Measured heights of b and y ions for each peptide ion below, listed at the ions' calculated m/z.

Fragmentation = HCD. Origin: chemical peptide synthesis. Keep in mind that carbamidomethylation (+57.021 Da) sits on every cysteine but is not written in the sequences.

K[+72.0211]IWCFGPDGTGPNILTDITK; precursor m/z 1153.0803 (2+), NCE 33
314.207 (1.00) <b2+>
1498.775 (0.94) <y15+>
500.287 (0.71) <b3+>
1071.604 (0.68) <y10+>
1229.674 (0.65) <y12+>
1441.753 (0.60) <y14+>
690.403 (0.48) <y6+>
577.319 (0.46) <y5+>
1645.843 (0.37) <y16+>
1014.583 (0.35) <y9+>
248.160 (0.32) <y2+>
476.271 (0.25) <y4+>
1172.652 (0.18) <y11+>
361.245 (0.17) <y3+>
803.487 (0.12) <y7+>
1344.701 (0.11) <y13+>
147.113 (0.09) <y1+>
864.407 (0.09) <b6+>
721.380 (0.08) <y14++>
749.891 (0.07) <y15++>
961.460 (0.06) <b7+>
823.425 (0.04) <y16++>
1291.578 (0.03) <b11+>
660.317 (0.03) <b4+>
917.530 (0.03) <y8+>
1080.027 (0.02) <b19++>
864.924 (0.02) <b15++>
1133.508 (0.02) <b9+>
1053.022 (0.01) <y19++>
694.819 (0.01) <b12++>
751.840 (0.01) <b13++>
1502.673 (0.01) <b13+>
1615.757 (0.01) <b14+>

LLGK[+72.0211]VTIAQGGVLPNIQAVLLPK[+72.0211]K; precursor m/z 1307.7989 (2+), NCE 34
444.282 (1.00) <y3+>
1292.794 (0.31) <y11+>
484.313 (0.25) <b4+>
557.366 (0.20) <y4+>
1618.989 (0.14) <y15+>
347.229 (0.13) <y2+>
227.175 (0.12) <b2+>
684.429 (0.12) <b6+>
1405.878 (0.12) <y12+>
670.450 (0.11) <y5+>
583.381 (0.11) <b5+>
1818.085 (0.10) <y17+>
769.518 (0.09) <y6+>
840.555 (0.08) <y7+>
968.614 (0.07) <y8+>
797.513 (0.06) <b7+>
1561.968 (0.05) <y14+>
284.197 (0.04) <b3+>
1747.048 (0.03) <y16+>
1209.720 (0.03) <b12+>
868.550 (0.03) <b8+>
996.609 (0.03) <b9+>
1081.698 (0.02) <y9+>
1504.946 (0.02) <y13+>
1931.169 (0.02) <y18+>
1053.630 (0.02) <b10+>
1110.652 (0.02) <b11+>
1322.804 (0.02) <b13+>
147.113 (0.01) <y1+>
1195.741 (0.01) <y10+>

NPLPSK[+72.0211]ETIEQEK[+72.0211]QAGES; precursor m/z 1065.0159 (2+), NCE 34
325.187 (1.00) <b3+>
212.103 (0.60) <b2+>
1438.706 (0.59) <b12+>
1052.562 (0.51) <b9+>
939.478 (0.37) <b8+>
1181.605 (0.33) <b10+>
1309.663 (0.28) <b11+>
491.210 (0.26) <y5+>
838.430 (0.26) <b7+>
709.388 (0.17) <b6+>
509.272 (0.15) <b5+>
363.151 (0.11) <y4+>

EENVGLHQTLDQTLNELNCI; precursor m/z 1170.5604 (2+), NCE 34
292.133 (1.00) <y2+>
1236.585 (0.54) <b11+>
907.427 (0.41) <b8+>
779.368 (0.40) <b7+>
406.175 (0.39) <y3+>
1364.644 (0.33) <b12+>
1008.474 (0.31) <b9+>
1121.559 (0.29) <b10+>
1219.562 (0.21) <y10+>
1465.692 (0.21) <b13+>
733.350 (0.21) <b13++>
373.135 (0.20) <b3+>
1104.535 (0.18) <y9+>
1578.776 (0.18) <b14+>
259.092 (0.16) <b2+>
1821.861 (0.15) <b16+>
1692.819 (0.14) <b15+>
1561.753 (0.14) <y13+>
911.434 (0.13) <b16++>
976.477 (0.11) <y8+>
472.204 (0.10) <b4+>
762.345 (0.09) <y6+>
642.309 (0.07) <b6+>
519.260 (0.07) <y4+>
875.429 (0.05) <y7+>
1934.945 (0.05) <b17+>
529.225 (0.05) <b5+>
1332.646 (0.05) <y11+>

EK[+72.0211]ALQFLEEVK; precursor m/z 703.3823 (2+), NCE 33
1076.599 (1.00) <y9+>
764.419 (0.61) <y6+>
892.477 (0.48) <y7+>
1005.562 (0.47) <y8+>
330.166 (0.40) <b2+>
401.203 (0.32) <b3+>
617.350 (0.31) <y5+>
504.266 (0.28) <y4+>
246.181 (0.21) <y2+>
147.113 (0.16) <y1+>
375.224 (0.13) <y3+>
514.287 (0.05) <b4+>
789.414 (0.04) <b6+>
642.346 (0.03) <b5+>
503.284 (0.02) <y8++>

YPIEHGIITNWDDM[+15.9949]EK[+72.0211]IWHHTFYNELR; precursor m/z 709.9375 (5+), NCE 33
1079.527 (1.00) <y8+>
942.468 (0.63) <y7+>
858.436 (0.58) <y12++>
922.958 (0.48) <y13++>
288.203 (0.46) <y2+>
758.378 (0.44) <y11++>
841.420 (0.43) <y6+>
701.836 (0.39) <y10++>
1053.989 (0.38) <y15++>
608.797 (0.38) <y9++>
1216.586 (0.35) <y9+>
694.352 (0.34) <y5+>
1111.502 (0.34) <y16++>
1402.665 (0.23) <y10+>
175.119 (0.21) <y1+>
540.267 (0.20) <y8++>
1138.589 (0.18) <b10+>
996.475 (0.17) <y14++>
261.123 (0.13) <b2+>
569.798 (0.11) <b10++>
777.865 (0.10) <b13++>
531.289 (0.10) <y4+>
1204.542 (0.08) <y17++>
720.351 (0.08) <b12++>
741.337 (0.07) <y16+++>
803.364 (0.07) <y17+++>
664.653 (0.07) <y14+++>
462.253 (0.07) <b8++>
702.995 (0.06) <y15+++>
1024.546 (0.06) <b9+>
572.627 (0.05) <y12+++>
417.246 (0.05) <y3+>
1515.749 (0.05) <y11+>
697.330 (0.05) <b6+>
1072.504 (0.04) <b17++>
512.777 (0.04) <b9++>
1261.563 (0.04) <y18++>
915.904 (0.03) <b15++>
902.420 (0.03) <b21+++>
950.450 (0.03) <y21+++>
777.365 (0.03) <b18+++>
875.061 (0.03) <y19+++>
374.207 (0.03) <b3+>

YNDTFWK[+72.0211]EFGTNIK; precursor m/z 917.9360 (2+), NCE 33
1008.536 (1.00) <y8+>
1194.615 (0.99) <y9+>
679.377 (0.84) <y6+>
808.420 (0.74) <y7+>
532.309 (0.71) <y5+>
278.114 (0.56) <b2+>
393.140 (0.46) <b3+>
1341.684 (0.40) <y10+>
374.240 (0.38) <y3+>
475.287 (0.30) <y4+>
147.113 (0.23) <y1+>
494.188 (0.21) <b4+>
260.197 (0.15) <y2+>
1442.731 (0.13) <y11+>
1557.758 (0.13) <y12+>
641.257 (0.07) <b5+>

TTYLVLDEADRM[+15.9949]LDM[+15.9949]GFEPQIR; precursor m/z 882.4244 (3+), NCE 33
1002.458 (1.00) <b17++>
513.314 (0.66) <y4+>
1034.477 (0.54) <y17++>
366.166 (0.51) <b3+>
175.119 (0.36) <y1+>
1084.012 (0.33) <y18++>
993.482 (0.32) <y8+>
479.250 (0.31) <b4+>
977.935 (0.27) <y16++>
203.103 (0.19) <b2+>
920.422 (0.17) <y15++>
1140.554 (0.17) <y19++>
846.447 (0.17) <y7+>
1222.085 (0.14) <y20++>
855.901 (0.12) <y14++>
642.357 (0.10) <y5+>
578.318 (0.10) <b5+>
288.203 (0.10) <y2+>
762.869 (0.07) <y12++>
820.382 (0.05) <y13++>

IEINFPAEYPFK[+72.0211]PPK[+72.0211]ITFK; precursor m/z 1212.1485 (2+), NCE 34
902.535 (1.00) <y7+>
243.134 (0.24) <b2+>
1346.772 (0.22) <y10+>
508.313 (0.19) <y4+>
395.229 (0.16) <y3+>
805.482 (0.08) <y6+>
1102.651 (0.07) <y8+>
1806.968 (0.07) <y14+>
617.329 (0.06) <b5+>
1509.835 (0.05) <y11+>
356.218 (0.05) <b3+>
470.261 (0.03) <b4+>
708.429 (0.03) <y5+>
294.181 (0.02) <y2+>
147.113 (0.02) <y1+>
1249.719 (0.01) <y9+>
673.890 (0.01) <y10++>
914.462 (0.01) <b8+>